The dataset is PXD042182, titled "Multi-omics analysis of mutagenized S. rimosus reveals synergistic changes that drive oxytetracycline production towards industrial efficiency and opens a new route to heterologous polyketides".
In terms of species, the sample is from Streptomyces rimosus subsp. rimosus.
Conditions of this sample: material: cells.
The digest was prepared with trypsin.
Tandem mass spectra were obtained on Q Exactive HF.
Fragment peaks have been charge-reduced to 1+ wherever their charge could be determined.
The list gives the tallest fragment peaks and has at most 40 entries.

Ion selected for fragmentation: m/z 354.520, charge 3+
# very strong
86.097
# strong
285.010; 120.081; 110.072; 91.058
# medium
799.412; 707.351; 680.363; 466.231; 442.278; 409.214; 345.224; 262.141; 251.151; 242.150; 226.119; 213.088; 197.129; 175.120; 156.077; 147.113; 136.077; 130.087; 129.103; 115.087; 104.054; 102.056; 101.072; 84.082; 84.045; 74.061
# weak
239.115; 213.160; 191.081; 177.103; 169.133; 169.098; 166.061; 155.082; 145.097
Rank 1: MLHTIGFDK, secure, 99%
Elemental formula: C48H76N12O13S
Bond coverage: 5 of 8
Source protein: Putrescine aminotransferase (patA1, A0ABY3YVX3)
Protein positions: 32-40
Measured neutral mass: 1060.538 Da
Order taken from the database: M1-H3, T4-I5
Fragment ions: 86.097 -> imm(L/I), 120.081 -> imm(F), 110.072 -> imm(H), 104.054 -> imm(M), 129.103 -> y1-H2O, 84.082 -> imm(K-NH3), 466.231 -> y4, 147.113 -> y1, 251.151 -> int(LH), 262.141 -> y2, 74.061 -> y1 2+, 130.087 -> y1-NH3, 799.412 -> y7-H2O, 409.214 -> y3, 680.363 -> y6, 239.115 -> int(HT)